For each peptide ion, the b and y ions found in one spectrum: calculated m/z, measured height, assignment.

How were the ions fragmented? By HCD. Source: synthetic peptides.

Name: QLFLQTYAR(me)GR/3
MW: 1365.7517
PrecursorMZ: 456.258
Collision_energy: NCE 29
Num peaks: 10
175.119 2 y1
232.140 2 y2
242.150 4 b2
318.682 2 y5^2
369.206 18 y6^2
389.218 2 b3
433.236 52 y7^2
489.778 59 y8^2
563.312 100 y9^2
619.854 13 y10^2

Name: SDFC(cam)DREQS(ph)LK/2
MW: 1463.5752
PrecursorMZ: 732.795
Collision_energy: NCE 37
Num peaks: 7
147.113 100 y1
203.066 50 b2
260.197 25 y2
350.135 26 b3
781.293 33 b6
910.336 34 b7
1038.395 33 b8

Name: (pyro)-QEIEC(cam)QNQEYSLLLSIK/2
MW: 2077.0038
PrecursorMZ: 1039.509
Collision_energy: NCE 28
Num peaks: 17
147.113 47 y1
260.197 19 y2
347.229 100 y3
354.166 29 b3
460.313 58 y4
483.209 35 b4
573.397 33 y5
686.481 20 y6
773.513 33 y7
798.409 46 y13^2
936.576 50 y8
1013.399 17 b8
1065.619 25 y9
1142.442 33 b9
1193.678 29 y10
1307.721 56 y11
1435.779 25 y12

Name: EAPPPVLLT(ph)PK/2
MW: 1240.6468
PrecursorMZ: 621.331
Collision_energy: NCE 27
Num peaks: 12
147.113 2 y1
201.087 3 b2
244.166 6 y2
424.238 3 y7^2
425.180 2 y3
472.764 13 y8^2
521.291 100 y9^2
538.264 1 y4
651.348 3 y5
847.469 11 y7
944.522 16 y8
1041.574 7 y9

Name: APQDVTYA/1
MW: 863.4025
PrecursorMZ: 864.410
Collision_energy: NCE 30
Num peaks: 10
169.097 17 b2
253.118 7 y2
297.156 14 b3
354.166 3 y3
412.183 100 b4
511.251 65 b5
568.261 3 y5
612.299 26 b6
775.362 10 b7
793.373 10 y7

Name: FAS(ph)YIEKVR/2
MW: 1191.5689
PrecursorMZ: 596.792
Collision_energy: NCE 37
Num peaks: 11
175.119 31 y1
219.113 18 b2
274.187 16 y2
322.708 9 y5^2
386.111 5 b3
402.282 37 y3
404.240 7 y6^2
531.325 100 y4
644.409 81 y5
807.472 45 y6
974.471 2 y7